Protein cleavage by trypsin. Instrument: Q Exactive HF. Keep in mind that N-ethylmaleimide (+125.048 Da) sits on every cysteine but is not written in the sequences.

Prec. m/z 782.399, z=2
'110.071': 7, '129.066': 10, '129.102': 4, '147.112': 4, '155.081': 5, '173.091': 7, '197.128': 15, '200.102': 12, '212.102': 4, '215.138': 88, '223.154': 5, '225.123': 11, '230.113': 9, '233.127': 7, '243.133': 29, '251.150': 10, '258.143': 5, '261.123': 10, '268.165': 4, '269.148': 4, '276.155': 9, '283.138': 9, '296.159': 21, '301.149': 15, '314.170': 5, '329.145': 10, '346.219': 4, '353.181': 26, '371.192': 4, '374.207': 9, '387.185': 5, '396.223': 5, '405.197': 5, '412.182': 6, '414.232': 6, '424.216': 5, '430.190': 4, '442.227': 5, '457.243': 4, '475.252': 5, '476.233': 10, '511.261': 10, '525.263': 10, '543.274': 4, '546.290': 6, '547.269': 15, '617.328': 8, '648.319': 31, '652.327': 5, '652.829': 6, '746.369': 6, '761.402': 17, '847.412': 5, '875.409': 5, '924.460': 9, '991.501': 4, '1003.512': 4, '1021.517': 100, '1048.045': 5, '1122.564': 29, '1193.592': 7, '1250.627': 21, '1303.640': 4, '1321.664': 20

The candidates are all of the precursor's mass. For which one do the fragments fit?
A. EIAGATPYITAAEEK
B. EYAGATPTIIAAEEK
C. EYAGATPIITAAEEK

Choice A, EIAGATPYITAAEEK. The number of matched b and y ions is 19 for A, 5 for B and 7 for C.

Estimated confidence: 99%
Marked peaks: 129.07 is int AG | 129.10 is y1-H2O | 147.11 is y1 | 155.08 is int AT-H2O | 173.09 is int AT | 200.10 is int AGA | 212.10 is int GAT-H2O | 215.14 is a2 | 225.12 is b2-H2O | 230.11 is int GAT | 233.13 is int PY-CO | 243.13 is b2 | 258.14 is y2-H2O | 261.12 is int PY | 276.16 is y2 | 296.16 is b3-H2O | 301.15 is int AGAT | 314.17 is b3 | 353.18 is b4-H2O | 371.19 is b4 | 374.21 is int PYI | 387.19 is y3-H2O | 405.20 is y3 | 414.23 is a5 | 424.22 is b5-H2O | 442.23 is b5 | 475.25 is int TPYI | 476.23 is y4 | 511.26 is y9(2+) | 525.26 is b6-H2O | 543.27 is b6 | 546.29 is int PYITA | 547.27 is y5 | 617.33 is int PYITAA | 648.32 is y6 | 652.33 is y13-H2O(2+) | 652.83 is y13-H2O(2+) iso1 | 761.40 is y7 | 924.46 is y8 | 1003.51 is y9-H2O | 1021.52 is y9 | 1122.56 is y10 | 1193.59 is y11 | 1250.63 is y12 | 1303.64 is y13-H2O | 1321.66 is y13